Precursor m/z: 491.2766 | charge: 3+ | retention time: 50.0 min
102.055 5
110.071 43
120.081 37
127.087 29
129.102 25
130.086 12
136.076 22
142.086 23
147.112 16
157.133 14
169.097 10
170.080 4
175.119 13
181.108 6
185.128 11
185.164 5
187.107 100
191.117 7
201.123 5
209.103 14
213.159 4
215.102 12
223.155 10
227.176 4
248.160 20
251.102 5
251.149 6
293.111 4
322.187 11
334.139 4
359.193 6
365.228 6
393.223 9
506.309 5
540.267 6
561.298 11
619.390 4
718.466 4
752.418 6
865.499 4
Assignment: DVALAHILVYETK [99%]
Formula: C68H110N16O20
Monoisotopic mass: 1470.8082 Da
Error: -0.2 ppm
Backbone bonds with an ion: 6 of 12
Neutral mass: 1470.808 Da
Ion assignments: 102.055 (imm E) | 110.071 (imm H) | 129.102 (y_1-H2O) | 130.086 (y_1-NH3) | 136.076 (imm Y) | 147.112 (y_1) | 157.133 (internal AL-CO) | 181.108 (internal AH-CO) | 185.128 (internal AL) | 185.164 (internal LV-CO) | 187.107 (a_2) | 209.103 (internal AH) | 213.159 (internal LV) | 215.102 (b_2) | 223.155 (internal HI-CO) | 227.176 (internal IL) | 248.160 (y_2) | 251.149 (internal HI) | 293.111 (internal YE) | 322.187 (internal LAH) | 359.193 (y_3-H2O) | 393.223 (internal ALAH) | 540.267 (y_4) | 752.418 (y_6) | 865.499 (y_7)

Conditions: Digested with trypsin. Fragmentation technique: HCD.